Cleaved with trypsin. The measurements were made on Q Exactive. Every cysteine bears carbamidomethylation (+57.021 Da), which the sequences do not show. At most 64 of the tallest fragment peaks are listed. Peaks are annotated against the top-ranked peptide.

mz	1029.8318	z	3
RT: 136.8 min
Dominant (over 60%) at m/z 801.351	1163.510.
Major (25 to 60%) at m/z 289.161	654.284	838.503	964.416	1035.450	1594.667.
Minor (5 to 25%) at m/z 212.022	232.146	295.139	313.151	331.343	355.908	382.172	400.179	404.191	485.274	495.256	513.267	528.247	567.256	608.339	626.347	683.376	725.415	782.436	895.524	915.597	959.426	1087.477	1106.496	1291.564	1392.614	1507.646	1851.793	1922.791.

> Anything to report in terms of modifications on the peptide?
No modifications to list.

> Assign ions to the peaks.
y2 at 289.161; y3 at 404.191; y4 at 567.256; y5 at 654.284; y6 at 801.351; y7 at 964.416; y8 at 1035.450; y9 at 1106.496; y10 at 1163.510; y11 at 1291.564; y12 at 1392.614; y13 at 1507.646; y14 at 1594.667; y16 at 1851.793; b7 at 725.415; b8 at 838.503; b9 at 895.524; PSQ-18 internal at 295.139; PSQ internal at 313.151; PSQS internal at 400.179; PSQSL internal at 513.267; PSQSLL internal at 626.347

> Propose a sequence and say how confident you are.
VLPSQSLLGPLMEQSDTQGAAYFSYDNR
Est. probability: 99%

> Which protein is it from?
Enoyl-CoA hydratase/isomerase domain-containing protein (C3747_85g224, A0A2V2WJM7, Trypanosoma cruzi), residues 172 to 199; it is shared, with other genes numbering 1.

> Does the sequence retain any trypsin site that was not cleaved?
No site was missed.

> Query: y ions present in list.
y2, y3, y4, y5, y6, y7, y8, y9, y10, y11, y12, y13, y14 and y16.

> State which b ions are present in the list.
b7, b8 and b9.